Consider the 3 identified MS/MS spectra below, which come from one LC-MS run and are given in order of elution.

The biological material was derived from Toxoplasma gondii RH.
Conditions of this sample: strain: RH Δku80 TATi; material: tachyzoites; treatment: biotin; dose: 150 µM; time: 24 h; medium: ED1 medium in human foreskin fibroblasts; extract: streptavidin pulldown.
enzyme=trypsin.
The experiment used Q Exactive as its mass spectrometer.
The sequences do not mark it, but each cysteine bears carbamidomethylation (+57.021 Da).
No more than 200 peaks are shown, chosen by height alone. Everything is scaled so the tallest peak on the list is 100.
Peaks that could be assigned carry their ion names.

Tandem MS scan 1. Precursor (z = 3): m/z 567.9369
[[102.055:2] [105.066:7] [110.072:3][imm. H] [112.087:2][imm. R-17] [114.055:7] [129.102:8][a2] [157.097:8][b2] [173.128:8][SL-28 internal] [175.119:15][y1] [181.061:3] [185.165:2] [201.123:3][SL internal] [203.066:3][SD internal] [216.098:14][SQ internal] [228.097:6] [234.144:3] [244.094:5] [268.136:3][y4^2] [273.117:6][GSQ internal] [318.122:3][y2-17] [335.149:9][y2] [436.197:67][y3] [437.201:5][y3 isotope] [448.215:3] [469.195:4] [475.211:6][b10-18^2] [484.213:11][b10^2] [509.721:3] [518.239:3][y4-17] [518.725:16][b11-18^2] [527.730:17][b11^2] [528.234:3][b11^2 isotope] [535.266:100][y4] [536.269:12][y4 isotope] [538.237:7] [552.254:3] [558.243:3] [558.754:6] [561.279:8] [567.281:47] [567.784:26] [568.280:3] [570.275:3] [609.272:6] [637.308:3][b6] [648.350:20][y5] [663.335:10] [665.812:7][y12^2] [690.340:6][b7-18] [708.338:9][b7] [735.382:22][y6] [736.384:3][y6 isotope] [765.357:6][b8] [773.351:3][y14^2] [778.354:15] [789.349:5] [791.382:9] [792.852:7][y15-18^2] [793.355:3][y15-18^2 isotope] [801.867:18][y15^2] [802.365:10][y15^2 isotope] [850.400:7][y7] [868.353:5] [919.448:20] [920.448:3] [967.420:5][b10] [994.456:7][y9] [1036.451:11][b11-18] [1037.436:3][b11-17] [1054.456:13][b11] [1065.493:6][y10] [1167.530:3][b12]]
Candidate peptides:
  VGSQHQAGSDSLVTCR, probability 0.99
Mods: only the fixed ones
Theoretical neutral mass: 1700.7900 Da
Bonds covered: 13 of 15
Stretches of unproven order: S3-Q4, H5-Q6

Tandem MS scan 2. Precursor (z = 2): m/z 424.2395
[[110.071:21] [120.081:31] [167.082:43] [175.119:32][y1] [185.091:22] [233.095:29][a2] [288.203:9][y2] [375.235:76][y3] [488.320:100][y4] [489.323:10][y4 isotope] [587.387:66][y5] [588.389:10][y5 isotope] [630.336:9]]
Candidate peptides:
  EMVLSIR, probability 0.99
Mods: none
Theoretical neutral mass: 846.4633 Da
Bonds covered: 5 of 6
Stretches of unproven order: E1-M2

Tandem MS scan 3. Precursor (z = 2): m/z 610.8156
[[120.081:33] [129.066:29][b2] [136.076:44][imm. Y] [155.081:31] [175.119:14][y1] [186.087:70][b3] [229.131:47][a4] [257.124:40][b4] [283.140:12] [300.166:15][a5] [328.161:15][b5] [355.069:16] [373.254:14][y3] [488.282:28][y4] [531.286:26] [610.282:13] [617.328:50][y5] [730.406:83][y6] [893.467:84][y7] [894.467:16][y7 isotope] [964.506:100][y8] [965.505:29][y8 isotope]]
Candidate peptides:
  GAGAAYLEDVVR, probability 0.99
Mods: none
Theoretical neutral mass: 1219.6197 Da
Bonds covered: 9 of 11
Stretches of unproven order: G1-A2